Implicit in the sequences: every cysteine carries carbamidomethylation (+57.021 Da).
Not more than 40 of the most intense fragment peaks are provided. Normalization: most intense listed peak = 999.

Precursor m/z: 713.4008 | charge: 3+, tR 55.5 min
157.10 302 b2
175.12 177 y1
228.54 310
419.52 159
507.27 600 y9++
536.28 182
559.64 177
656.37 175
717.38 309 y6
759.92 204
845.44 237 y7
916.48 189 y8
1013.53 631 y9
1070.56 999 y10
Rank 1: GVATEVVIVSIGPAQAQETIR
Conf.: probable, 90%
Runners-up: none
Chemical formula: C93H160N26O31
Calculated mass: 2137.1743 Da
Intensity explained: 74%
Backbone bonds with an ion: 7 of 20
Source protein: Electron transfer flavoprotein subunit beta (CCNA_00764, A0A0H3C4K0)
Residues: 53-73
Taxon: Caulobacter vibrioides
Neutral mass: 2137.181 Da
Order taken from the database: G1-V2, A3-I11, A16-I20

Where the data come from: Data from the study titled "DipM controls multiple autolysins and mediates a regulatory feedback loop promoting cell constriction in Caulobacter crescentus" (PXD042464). Sample from Caulobacter vibrioides. Experimental condition: strain: NA1000 derivative; material: cells; extract: anti-FLAG co-immunoprecipitation after formaldehyde crosslinking. The enzyme used for digestion was trypsin. Tandem mass spectra were obtained on Q Exactive Plus by means of HCD fragmentation.